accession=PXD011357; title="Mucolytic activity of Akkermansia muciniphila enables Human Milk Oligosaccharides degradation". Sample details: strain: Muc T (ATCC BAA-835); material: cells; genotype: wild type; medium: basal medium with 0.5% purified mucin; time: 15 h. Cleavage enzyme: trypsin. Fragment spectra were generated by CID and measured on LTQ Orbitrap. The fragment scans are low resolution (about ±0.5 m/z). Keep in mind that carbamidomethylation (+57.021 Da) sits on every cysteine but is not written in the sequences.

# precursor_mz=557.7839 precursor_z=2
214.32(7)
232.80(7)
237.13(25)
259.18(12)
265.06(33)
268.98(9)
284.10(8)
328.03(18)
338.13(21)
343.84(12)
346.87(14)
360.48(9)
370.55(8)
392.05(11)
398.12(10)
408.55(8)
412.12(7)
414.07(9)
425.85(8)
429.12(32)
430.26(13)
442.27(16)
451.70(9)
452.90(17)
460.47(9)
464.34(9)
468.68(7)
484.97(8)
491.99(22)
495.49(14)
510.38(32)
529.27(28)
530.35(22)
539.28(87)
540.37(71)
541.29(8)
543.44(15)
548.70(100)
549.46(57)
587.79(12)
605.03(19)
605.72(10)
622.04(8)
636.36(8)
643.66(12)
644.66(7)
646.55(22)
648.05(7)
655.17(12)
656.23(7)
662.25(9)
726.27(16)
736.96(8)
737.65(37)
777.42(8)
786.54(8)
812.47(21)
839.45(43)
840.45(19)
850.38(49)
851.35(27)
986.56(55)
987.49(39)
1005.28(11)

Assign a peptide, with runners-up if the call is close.
TYLNIGDYR (99%)

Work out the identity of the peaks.
237.13 [a(2)], 265.06 [b(2)], 338.13 [y(2)], 425.85 [y(7) 2+], 510.38 [y(4)], 548.70 [parent-H2O 2+], 662.25 [b(6)], 737.65 [y(6)], 777.42 [b(7)], 850.38 [y(7)], 851.35 [y(7) M+1]

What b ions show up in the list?
b2, b6 and b7.

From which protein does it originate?
Uncharacterized protein (Amuc_0495, B2UNW3), residues 230 to 238.